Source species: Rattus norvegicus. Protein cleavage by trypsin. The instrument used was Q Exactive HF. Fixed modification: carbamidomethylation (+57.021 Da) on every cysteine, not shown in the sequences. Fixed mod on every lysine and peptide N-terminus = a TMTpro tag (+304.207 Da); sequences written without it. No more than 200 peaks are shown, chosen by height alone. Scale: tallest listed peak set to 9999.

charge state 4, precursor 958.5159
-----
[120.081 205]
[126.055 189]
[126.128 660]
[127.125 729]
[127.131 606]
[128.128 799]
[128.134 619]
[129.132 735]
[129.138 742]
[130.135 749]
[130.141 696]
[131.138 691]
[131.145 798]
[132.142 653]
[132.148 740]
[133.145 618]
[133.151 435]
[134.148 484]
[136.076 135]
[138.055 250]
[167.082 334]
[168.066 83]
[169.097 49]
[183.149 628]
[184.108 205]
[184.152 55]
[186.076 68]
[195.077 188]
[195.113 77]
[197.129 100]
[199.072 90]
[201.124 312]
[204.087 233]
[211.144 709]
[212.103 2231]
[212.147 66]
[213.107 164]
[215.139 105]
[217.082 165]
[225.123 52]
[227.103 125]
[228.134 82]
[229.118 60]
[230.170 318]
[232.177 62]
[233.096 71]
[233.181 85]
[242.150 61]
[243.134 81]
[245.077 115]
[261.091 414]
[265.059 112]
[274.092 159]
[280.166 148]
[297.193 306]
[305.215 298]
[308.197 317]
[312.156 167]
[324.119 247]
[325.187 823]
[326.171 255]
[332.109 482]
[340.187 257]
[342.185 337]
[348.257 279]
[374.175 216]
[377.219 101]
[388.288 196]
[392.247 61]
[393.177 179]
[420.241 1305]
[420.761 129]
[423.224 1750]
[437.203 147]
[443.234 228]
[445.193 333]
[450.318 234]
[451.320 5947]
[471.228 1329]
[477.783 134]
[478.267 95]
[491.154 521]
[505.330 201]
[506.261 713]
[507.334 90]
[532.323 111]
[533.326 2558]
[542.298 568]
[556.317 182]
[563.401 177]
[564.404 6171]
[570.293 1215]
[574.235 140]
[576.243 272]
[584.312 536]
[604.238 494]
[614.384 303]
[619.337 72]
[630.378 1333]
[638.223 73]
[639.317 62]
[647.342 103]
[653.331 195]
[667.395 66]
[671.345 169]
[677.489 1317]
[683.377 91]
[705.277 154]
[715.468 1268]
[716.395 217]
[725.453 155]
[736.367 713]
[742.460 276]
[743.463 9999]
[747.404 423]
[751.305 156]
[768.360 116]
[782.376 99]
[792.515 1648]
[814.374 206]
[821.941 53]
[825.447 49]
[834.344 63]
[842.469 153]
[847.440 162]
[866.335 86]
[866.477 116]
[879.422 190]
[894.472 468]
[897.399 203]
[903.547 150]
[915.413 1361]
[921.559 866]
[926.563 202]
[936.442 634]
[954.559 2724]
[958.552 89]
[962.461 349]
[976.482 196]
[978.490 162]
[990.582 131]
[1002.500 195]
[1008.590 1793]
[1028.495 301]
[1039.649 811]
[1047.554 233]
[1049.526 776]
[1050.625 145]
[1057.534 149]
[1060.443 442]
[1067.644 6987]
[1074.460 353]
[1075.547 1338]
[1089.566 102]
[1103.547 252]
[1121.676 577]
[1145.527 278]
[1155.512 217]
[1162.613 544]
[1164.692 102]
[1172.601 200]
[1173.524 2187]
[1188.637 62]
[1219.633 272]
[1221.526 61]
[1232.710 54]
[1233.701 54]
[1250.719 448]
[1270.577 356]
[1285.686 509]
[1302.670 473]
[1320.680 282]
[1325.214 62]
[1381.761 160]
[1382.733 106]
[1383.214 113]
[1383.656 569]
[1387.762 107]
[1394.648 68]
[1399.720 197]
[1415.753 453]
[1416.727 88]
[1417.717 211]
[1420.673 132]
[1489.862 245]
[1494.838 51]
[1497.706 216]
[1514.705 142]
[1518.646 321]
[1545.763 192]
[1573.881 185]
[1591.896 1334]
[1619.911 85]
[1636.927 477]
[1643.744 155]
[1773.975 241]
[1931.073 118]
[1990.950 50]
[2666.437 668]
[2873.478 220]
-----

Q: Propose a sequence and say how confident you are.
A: DIPIPNLPPLDFPS(+79.97)PELPLMELSEDILK
Est. probability: 0.99

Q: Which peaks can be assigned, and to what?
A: 743.463 b4, 1067.644 b7, 564.404 y2, 451.320 y1, 954.559 b6, 533.326 b2, 212.103 PN internal, 1008.590 y6, 423.224 PPLD internal, 792.515 y4, 1591.896 y11, 630.378 b3, 471.228 PLME internal, 677.489 y3, 420.241 b1, 715.468 a4, 570.293 PPLDF internal, 921.559 y5, 325.187 IPN internal, 1039.649 a7, 128.128 reporter, 131.145 reporter, 130.135 reporter, 129.138 reporter, 132.148 reporter, 129.132 reporter, 127.125 reporter, 211.144 IP internal, 130.141 reporter, 131.138 reporter, 2666.437 y21-H3PO4, 126.128 reporter, 132.142 reporter, 183.149 IP-CO internal, 128.134 reporter, 133.145 reporter, 127.131 reporter, 1121.676 y7, 584.312 PLMEL internal, 491.154 PS(+79.97)PE internal, 604.238 PS(+79.97)PEL internal, 134.148 reporter, 332.109 SED internal, 1636.927 b12, 1250.719 y8, 133.151 reporter, 261.091 ME internal, 342.185 PLM internal, 445.193 LSED internal, 308.197 PIP internal, 201.124 LS internal, 305.215 whole tag, 340.187 PEL internal, 326.171 PLD internal, 1489.862 b11, 374.175 LME internal, 184.108 PN-CO internal, 120.081 immonium F, 926.563 a6, 505.330 a2, 1573.881 y11-H2O, 671.345 PLMELS internal, 217.082 SE internal, 213.107 PN internal 13C, 1381.761 y9, 725.453 b4-H2O, 903.547 y5-H2O, 1050.625 b7-NH3, 990.582 y6-H2O, 227.103 PE internal, 1931.073 y14, 245.077 ED internal, 265.059 PS(+79.97) internal, 215.139 EL-CO internal, 1164.692 b8, 199.072 SE-H2O internal, 1619.911 b12-NH3, 228.134 NL internal, 243.134 EL internal, 195.113 PP internal, 233.096 ME-CO internal, 212.147 IP internal 13C, 392.247 a1, 229.118 LD internal, 184.152 IP-CO internal 13C, 1232.710 y8-H2O, 1233.701 y8-NH3, 225.123 EL-H2O internal, 1494.838 y10

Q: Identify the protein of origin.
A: Nuclear receptor-binding factor 2 (Nrbf2, Q9QYK3), residues 255 to 282; it is shared, with other genes numbering 1.

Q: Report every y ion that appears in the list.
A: y1, y2, y3, y4, y5, y6, y7, y8, y9, y10, y11 and y14.

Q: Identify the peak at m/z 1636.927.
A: m/z 1636.927 = b12; the first 12 residues (DIPIPNLPPLDF), charge 1+.